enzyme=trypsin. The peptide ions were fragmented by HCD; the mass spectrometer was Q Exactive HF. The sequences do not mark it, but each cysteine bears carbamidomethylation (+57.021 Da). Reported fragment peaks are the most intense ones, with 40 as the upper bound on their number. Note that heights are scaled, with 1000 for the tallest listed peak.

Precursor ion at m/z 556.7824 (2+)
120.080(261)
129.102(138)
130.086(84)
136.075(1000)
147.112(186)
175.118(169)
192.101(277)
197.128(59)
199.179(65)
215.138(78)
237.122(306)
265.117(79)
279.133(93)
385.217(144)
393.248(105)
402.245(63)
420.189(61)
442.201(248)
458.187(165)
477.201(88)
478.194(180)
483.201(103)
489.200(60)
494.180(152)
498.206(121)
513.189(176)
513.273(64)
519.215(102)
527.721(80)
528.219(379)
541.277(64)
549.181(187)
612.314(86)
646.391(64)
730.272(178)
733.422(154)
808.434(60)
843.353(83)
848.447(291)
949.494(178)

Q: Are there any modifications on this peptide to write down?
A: No, none to report.

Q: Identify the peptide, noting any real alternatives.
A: YTDSGPVFVK (99%)

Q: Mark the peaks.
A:
147.11 → y1
393.25 → y3
646.39 → y6
733.42 → y7
848.45 → y8
949.49 → y9
265.12 → b2
129.10 → y1-H2O
130.09 → y1-NH3
237.12 → a2
197.13 → int. PV
120.08 → F immonium
136.08 → Y immonium

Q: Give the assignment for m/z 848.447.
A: m/z 848.447 corresponds to y8, i.e. the last 8 residues (DSGPVFVK), charge 1+.